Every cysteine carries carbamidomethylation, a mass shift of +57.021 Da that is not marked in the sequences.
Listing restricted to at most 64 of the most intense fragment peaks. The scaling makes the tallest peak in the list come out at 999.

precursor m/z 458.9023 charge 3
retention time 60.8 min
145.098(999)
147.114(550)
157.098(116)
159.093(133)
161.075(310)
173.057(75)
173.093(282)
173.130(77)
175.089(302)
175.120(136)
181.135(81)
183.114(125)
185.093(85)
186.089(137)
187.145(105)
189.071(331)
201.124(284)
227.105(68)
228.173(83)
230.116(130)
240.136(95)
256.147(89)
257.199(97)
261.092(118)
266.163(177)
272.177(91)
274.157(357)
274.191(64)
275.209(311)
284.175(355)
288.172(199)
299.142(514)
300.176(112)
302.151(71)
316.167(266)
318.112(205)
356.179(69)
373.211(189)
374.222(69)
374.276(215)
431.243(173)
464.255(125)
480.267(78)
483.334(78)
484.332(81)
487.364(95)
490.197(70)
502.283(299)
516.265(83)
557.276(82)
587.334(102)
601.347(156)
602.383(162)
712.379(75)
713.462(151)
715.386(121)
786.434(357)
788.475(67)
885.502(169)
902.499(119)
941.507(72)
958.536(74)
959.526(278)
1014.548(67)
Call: TAGMEVGQVAFHK 0.99
PTMs: none
Chemical formula: C60H95N17O18S
Precursor mass error: +6.5 ppm
Cleavages seen: 10 of 12
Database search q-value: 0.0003
Source protein: Coiled-coil domain-containing protein 25 (692794, Q2F6C5)
Residues: 100-112
Observed mass: 1373.685 Da
Stretches of unproven order: T1-A2, G7-Q8
Assigned peaks: a2 at 145.098, y1 at 147.114, y7 at 786.434, y2 at 284.175, y4 at 502.283, b2 at 173.093, int GME at 318.112, y2-H2O at 266.163, y3 at 431.243, y8 at 885.502, y5 at 601.347, b3 at 230.116, y6-NH3 at 712.379, b5 at 490.197, y9 at 1014.548

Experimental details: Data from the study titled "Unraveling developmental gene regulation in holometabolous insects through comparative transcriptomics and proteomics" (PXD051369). The sample was prepared from Bombyx mori. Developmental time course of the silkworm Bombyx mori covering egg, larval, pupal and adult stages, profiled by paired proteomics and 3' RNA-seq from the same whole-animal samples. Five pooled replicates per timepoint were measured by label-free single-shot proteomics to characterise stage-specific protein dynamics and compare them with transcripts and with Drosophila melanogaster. Recorded for this sample: material: whole animal; time: egg, freshly laid (white); stage: egg. Peptides were generated by digestion with trypsin. Instrument: Orbitrap Exploris 480; fragmentation: HCD.